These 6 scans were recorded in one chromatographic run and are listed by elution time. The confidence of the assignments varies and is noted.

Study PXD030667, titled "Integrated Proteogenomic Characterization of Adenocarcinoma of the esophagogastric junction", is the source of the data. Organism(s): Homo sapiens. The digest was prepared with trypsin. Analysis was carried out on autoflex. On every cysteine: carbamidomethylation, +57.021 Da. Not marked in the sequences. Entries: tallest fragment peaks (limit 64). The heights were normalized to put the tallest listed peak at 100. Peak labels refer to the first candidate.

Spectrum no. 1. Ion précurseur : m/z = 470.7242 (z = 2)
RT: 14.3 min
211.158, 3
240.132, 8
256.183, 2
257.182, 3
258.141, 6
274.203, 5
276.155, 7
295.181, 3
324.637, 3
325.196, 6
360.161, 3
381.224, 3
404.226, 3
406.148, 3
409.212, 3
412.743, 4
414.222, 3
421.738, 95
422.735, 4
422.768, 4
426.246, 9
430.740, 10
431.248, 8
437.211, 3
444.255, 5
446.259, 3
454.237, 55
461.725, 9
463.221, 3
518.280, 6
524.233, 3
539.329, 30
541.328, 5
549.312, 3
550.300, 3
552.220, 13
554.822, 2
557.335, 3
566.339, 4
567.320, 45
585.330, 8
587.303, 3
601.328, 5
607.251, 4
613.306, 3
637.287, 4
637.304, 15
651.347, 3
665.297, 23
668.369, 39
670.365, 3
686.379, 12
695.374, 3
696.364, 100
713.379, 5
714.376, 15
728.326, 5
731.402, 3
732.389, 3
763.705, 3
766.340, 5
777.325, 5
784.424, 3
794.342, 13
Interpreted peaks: none made
Putative IDs: no peptide assigned

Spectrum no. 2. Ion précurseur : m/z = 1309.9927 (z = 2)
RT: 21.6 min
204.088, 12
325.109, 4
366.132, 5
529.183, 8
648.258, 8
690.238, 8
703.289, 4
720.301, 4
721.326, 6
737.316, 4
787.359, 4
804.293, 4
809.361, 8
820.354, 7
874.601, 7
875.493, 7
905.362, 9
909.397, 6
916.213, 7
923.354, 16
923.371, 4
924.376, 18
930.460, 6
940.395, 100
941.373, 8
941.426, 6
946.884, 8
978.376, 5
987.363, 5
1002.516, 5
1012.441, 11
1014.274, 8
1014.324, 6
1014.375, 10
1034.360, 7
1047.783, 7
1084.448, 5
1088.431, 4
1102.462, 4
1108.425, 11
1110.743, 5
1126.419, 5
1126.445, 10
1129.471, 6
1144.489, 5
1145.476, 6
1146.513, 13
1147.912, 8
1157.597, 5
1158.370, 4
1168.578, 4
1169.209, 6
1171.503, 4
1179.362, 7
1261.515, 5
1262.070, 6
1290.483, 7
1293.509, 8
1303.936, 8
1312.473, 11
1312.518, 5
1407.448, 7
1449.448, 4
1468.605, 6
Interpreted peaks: none made
Putative IDs: no reliable match

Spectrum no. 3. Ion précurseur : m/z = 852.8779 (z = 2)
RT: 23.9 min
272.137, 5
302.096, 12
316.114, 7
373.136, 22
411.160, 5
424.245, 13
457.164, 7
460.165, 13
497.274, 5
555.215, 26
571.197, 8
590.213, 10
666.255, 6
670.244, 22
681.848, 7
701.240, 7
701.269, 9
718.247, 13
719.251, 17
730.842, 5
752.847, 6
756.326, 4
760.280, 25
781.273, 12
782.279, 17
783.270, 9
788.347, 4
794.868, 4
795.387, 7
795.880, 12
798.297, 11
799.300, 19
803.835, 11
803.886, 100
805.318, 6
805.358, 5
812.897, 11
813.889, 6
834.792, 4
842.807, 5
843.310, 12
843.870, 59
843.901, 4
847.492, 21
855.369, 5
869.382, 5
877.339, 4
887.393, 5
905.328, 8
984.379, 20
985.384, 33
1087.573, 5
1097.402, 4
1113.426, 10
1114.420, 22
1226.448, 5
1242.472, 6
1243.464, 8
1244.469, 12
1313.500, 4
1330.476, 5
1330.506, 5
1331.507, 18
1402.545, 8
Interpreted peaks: 497.274 [y4] | 847.492 [y7] | 424.245 [y7^2] | 730.842 [y12^2] | 788.347 [y13^2] | 373.136 [b3] | 1087.573 [y10-H3PO4] | 681.848 [y12-H3PO4^2] | 760.280 [b7-H3PO4] | 803.886 [p-H3PO4^2] | 843.870 [p-H2O^2]
Putative IDs: {"EDQFNGS[Phospho]PPRPQPR": "moderate"}

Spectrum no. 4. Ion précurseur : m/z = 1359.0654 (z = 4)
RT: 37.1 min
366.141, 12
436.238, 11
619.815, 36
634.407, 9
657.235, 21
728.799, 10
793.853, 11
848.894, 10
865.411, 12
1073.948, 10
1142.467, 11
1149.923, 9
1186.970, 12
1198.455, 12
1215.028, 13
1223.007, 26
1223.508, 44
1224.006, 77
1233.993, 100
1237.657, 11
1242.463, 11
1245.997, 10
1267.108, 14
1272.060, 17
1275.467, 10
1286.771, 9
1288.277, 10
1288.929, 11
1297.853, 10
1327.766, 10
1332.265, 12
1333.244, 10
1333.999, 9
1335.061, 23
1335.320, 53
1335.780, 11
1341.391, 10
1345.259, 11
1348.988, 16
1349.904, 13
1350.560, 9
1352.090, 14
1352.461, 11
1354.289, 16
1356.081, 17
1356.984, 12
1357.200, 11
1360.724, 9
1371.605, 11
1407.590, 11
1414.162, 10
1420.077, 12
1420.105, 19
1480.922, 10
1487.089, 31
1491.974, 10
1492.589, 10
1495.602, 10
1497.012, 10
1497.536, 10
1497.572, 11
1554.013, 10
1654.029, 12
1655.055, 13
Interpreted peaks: none made
Putative IDs: no peptide assigned

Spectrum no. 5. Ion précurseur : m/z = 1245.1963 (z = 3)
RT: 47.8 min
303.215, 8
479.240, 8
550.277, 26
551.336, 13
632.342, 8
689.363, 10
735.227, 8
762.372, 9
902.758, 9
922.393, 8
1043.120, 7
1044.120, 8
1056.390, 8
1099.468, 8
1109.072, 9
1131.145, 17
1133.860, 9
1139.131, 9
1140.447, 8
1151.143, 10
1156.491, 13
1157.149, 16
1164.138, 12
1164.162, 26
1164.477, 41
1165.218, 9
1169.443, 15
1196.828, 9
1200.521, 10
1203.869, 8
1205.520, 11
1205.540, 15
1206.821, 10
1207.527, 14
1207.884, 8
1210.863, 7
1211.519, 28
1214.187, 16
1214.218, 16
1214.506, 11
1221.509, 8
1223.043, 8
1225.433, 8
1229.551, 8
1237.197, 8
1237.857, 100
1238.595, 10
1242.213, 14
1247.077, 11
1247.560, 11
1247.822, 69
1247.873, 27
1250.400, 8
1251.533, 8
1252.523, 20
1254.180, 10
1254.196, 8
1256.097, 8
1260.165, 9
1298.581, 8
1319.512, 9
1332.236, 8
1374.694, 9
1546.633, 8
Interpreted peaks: none made
Putative IDs: no peptide assigned

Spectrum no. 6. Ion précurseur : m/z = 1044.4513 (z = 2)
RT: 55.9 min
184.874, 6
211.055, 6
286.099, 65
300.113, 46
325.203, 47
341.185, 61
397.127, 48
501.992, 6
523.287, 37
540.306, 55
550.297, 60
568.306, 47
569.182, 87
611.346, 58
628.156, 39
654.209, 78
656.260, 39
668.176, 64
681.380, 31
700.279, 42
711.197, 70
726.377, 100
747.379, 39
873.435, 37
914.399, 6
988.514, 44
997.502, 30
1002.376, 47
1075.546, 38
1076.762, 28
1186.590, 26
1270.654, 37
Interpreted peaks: none made
Putative IDs: no peptide assigned